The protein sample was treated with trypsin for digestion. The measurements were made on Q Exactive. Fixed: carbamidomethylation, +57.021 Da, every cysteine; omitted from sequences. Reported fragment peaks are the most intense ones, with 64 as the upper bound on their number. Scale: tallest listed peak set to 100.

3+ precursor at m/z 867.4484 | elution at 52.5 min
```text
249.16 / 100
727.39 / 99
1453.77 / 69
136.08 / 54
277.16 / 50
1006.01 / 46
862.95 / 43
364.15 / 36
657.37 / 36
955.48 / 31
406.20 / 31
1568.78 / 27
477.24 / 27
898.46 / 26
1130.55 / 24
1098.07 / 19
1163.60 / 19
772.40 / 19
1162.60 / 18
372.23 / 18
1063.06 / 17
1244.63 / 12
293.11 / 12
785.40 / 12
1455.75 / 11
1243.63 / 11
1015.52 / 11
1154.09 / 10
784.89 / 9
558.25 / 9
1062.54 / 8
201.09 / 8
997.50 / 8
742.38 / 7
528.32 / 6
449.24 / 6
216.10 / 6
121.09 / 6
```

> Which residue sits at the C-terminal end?
K, lysine.

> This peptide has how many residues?
24 residues in total.

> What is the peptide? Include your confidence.
LYEALTNAGVDPLLDDKDERPGAK (secure, 99%)

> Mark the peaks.
* 249.16 = a2
* 727.39 = y13(2+)
* 1453.77 = y13
* 136.08 = imm(Y)
* 277.16 = b2
* 1006.01 = y19(2+)
* 862.95 = y16(2+)
* 364.15 = int. YEA
* 657.37 = y6
* 955.48 = y18(2+)
* 406.20 = b3
* 1568.78 = y14
* 477.24 = b4
* 898.46 = y17(2+)
* 1130.55 = y10
* 1098.07 = y21(2+)
* 772.40 = y7
* 1162.60 = y22(2+)
* 372.23 = y4
* 1244.63 = b12
* 293.11 = int. YE
* 1243.63 = y11
* 1015.52 = y9
* 1154.09 = y22-17(2+)
* 784.89 = y14(2+)
* 1062.54 = y20(2+)
* 201.09 = int. EA
* 528.32 = y5
* 449.24 = a4
* 216.10 = int. TN